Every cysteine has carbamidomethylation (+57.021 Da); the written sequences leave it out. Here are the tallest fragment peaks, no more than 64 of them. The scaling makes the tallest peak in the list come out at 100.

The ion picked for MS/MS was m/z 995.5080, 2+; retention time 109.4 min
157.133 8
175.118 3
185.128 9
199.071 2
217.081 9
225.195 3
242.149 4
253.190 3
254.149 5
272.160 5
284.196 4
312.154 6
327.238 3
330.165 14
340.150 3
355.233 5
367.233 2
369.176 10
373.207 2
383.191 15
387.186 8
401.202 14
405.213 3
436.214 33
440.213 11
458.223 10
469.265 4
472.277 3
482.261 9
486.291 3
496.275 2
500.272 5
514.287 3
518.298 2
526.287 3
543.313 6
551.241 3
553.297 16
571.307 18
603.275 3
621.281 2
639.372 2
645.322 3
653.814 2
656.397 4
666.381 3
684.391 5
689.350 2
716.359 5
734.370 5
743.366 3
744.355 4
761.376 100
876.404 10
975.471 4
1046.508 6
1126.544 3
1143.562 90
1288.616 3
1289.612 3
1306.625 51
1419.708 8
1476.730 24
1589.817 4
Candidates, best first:
1. AISELGIYPAVDPLDSSSR (almost certain, 99%)
PTMs: none
Molecular formula: C87H140N22O31
Calculated monoisotopic mass: 1989.0055 Da
Mass error: -2.0 ppm
Intensity explained: 83%
Bonds covered: 14 of 18
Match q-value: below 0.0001
Taxon: Ruegeria pomeroyi
Order not fixed by the main ion series: A1-I2, P13-L14
Peaks accounted for: y1 at 175.118; y4 at 436.214; y5 at 551.241; y7 at 761.376; y8 at 876.404; y9 at 975.471; y10 at 1046.508; y11 at 1143.562; y12 at 1306.625; y12^2 at 653.814; y13 at 1419.708; y14 at 1476.730; y15 at 1589.817; b2 at 185.128; b3 at 272.160; b4 at 401.202; b5 at 514.287; b6 at 571.307; b7 at 684.391; y7-18 at 743.366; y7-17 at 744.355; y11-17 at 1126.544; y12-18 at 1288.616; b3-18 at 254.149; b4-18 at 383.191; b5-18 at 496.275; b6-18 at 553.297; b7-18 at 666.381; a2 at 157.133; a4 at 373.207; a5 at 486.291; a6 at 543.313; a7 at 656.397; internal SE-18 at 199.071; internal SE at 217.081; internal LGI at 284.196; internal VDP at 312.154; internal ISE at 330.165; internal SELG at 387.186; y12-18+i at 1289.612

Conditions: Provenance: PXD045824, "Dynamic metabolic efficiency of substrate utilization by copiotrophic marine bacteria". Organisms in this study: Alteromonas macleodii and Ruegeria pomeroyi DSS-3. Experimental condition: strain: DSS-3; material: cells; medium: acetate. Proteolytic enzyme: trypsin. These spectra were measured on Orbitrap Fusion.